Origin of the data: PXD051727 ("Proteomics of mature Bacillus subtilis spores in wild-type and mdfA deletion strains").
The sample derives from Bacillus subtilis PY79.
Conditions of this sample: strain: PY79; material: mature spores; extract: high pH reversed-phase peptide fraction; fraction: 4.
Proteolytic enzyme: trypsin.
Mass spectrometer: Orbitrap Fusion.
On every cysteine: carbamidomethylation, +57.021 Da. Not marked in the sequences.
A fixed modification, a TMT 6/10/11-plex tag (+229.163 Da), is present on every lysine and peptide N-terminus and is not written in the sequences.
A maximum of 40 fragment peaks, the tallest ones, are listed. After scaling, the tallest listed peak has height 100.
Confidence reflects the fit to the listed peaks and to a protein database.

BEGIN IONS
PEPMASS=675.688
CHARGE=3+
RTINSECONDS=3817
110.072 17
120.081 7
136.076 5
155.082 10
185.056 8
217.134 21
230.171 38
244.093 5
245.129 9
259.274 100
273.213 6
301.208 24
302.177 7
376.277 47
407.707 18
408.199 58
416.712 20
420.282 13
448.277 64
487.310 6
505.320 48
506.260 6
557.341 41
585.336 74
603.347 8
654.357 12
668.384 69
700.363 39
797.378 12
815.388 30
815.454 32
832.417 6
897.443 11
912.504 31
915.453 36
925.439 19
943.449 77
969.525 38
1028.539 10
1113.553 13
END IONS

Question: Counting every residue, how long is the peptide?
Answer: 13 residues.

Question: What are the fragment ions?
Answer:
| m/z | ion |
|---|---|
| 110.072 | immonium H |
| 120.081 | immonium F |
| 136.076 | immonium Y |
| 155.082 | int(GP) |
| 217.134 | int(PF-CO) |
| 230.171 | tag ion |
| 244.093 | int(DQ) |
| 245.129 | int(PF) |
| 273.213 | a(1)+ |
| 301.208 | b(1)+ |
| 376.277 | y(1)+ |
| 408.199 | b(5)++ |
| 420.282 | a(2)+ |
| 448.277 | b(2)+ |
| 487.310 | y(2)-H2O+ |
| 505.320 | y(2)+ |
| 557.341 | a(3)+ |
| 585.336 | b(3)+ |
| 668.384 | y(3)+ |
| 700.363 | b(4)+ |
| 797.378 | b(5)-H2O+ |
| 815.388 | b(5)+ |
| 815.454 | y(4)+ |
| 912.504 | y(5)+ |
| 915.453 | a(6)+ |
| 925.439 | b(6)-H2O+ |
| 943.449 | b(6)+ |
| 969.525 | y(6)+ |
| 1113.553 | b(8)+ |

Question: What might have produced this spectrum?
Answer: AFHN(+0.98)DQLGPFYEK
Confidence: high

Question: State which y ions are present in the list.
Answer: y1, y2, y3, y4, y5 and y6.

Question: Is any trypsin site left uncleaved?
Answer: No, none.

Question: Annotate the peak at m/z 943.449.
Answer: You are looking at b(6)+ at m/z 943.449, which corresponds to the first 6 residues (AFHNDQ), charge 1+.